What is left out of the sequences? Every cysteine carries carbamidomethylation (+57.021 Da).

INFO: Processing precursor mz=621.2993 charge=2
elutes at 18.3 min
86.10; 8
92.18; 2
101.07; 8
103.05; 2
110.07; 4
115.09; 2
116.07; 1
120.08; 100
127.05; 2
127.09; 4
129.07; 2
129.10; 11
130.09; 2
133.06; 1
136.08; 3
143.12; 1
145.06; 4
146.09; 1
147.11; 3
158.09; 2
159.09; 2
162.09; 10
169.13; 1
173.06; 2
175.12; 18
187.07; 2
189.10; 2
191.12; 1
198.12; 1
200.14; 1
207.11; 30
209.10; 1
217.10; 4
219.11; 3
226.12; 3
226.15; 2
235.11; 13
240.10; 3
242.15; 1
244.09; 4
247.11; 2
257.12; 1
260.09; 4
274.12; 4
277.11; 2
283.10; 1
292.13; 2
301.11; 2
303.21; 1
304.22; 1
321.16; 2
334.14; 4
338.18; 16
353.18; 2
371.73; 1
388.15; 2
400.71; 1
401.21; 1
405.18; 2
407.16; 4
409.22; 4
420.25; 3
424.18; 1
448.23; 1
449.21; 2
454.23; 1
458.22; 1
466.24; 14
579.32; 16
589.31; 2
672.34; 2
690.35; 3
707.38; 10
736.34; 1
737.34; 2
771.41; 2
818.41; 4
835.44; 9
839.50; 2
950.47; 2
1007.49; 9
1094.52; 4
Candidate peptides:
1. FSGDQQLQYR: 99%
Monoisotopic mass: 1240.5836 Da
Mass error: +0.3 ppm
Intensity explained: 74%
Bond coverage: 9 of 9
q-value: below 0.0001
Protein's organism: Aliivibrio salmonicida
Stretches of unproven order: none
Peak labels:
ion	m/z
F immonium	120.08
a2	207.11
y1	175.12
y4	579.32
y2	338.18
y3	466.24
b2	235.11
y5	707.38
y8	1007.49
y6	835.44
L/I immonium	86.10
Q immonium	101.07
b2-H2O	217.10
int. DQ	244.09
y9	1094.52
y6-NH3	818.41
b3-H2O	274.12
int. SG	145.06
int. SGD	260.09
b4	407.16
Y immonium	136.08
y5-NH3	690.35
int. GD	173.06
int. GDQ	301.11
y3-NH3	449.21
int. SG-H2O	127.05
y7	950.47
int. SGDQ	388.15
b3	292.13
y1-NH3	158.09
y2-NH3	321.16
int. QQ	257.12
y3-H2O	448.23
int. QL	242.15
Probable second peptide in the scan: ADFAVM[Oxidation]NSGGVR (2+, m/z 620.29): b2 187.07, b3 334.14, b4 405.18, y6 589.31, y7 736.34

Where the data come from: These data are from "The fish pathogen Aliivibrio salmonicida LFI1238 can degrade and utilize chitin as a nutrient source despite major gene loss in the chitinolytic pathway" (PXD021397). Organism(s): Aliivibrio salmonicida LFI1238. Experimental condition: strain: LFI1238; medium: minimal medium with 1% beta-chitin as sole carbon source; time: mid-exponential phase. Proteins were proteolysed with trypsin. The instrument was Q Exactive, and the fragmentation method was HCD.